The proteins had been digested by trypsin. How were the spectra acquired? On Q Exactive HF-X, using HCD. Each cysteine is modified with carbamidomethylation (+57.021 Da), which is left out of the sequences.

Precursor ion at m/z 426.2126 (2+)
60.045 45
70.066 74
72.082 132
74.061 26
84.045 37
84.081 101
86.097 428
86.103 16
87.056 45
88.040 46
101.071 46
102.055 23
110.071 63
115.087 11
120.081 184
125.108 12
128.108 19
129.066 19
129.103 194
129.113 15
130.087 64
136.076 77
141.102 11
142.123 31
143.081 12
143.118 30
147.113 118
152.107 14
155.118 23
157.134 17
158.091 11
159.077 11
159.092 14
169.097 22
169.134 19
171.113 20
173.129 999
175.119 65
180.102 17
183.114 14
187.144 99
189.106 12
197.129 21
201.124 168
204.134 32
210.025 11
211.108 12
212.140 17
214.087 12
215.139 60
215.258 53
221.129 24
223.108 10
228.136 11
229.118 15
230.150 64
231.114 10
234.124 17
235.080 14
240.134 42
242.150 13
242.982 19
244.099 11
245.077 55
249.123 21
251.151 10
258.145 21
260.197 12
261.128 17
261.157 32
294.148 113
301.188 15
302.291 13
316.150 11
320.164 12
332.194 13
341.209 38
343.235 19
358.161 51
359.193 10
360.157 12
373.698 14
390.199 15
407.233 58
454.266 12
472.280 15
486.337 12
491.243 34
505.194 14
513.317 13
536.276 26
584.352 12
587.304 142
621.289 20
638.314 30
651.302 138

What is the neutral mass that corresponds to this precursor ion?
Computed: 850.411 Da. Method: (m/z − 1.00728) × 2.

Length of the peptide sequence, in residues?
The peptide is 7 residues long.

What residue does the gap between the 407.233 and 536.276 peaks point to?
The distance between the peaks is 129.043, which fits the residue mass of glutamate (E), 129.043.

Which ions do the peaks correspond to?
147.113	y1
294.148	y2
407.233	y3
536.276	y4
651.302	y5
201.124	b2
316.150	b3
129.103	y1-H2O
130.087	y1-NH3
230.150	y2-CH4SO
343.235	y3-CH4SO
472.280	y4-CH4SO
587.304	y5-CH4SO
183.114	b2-H2O
60.045	a1
173.129	a2
229.118	LD internal
245.077	DE internal
261.128	IM[Oxidation] internal
358.161	LDE internal
505.194	DEIM[Oxidation] internal
84.045	imm. E-H2O
84.081	imm. K-NH3
86.097	imm. L/I
88.040	imm. D
102.055	imm. E

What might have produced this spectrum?
SLDEIM[Oxidation]K, probability 0.99

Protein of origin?
Superoxide dismutase (Fe/Mn, D8LI17), residues 53 to 59.

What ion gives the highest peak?
Peak at m/z 173.129, assigned a2: the first 2 residues (SL), charge 1+, minus CO.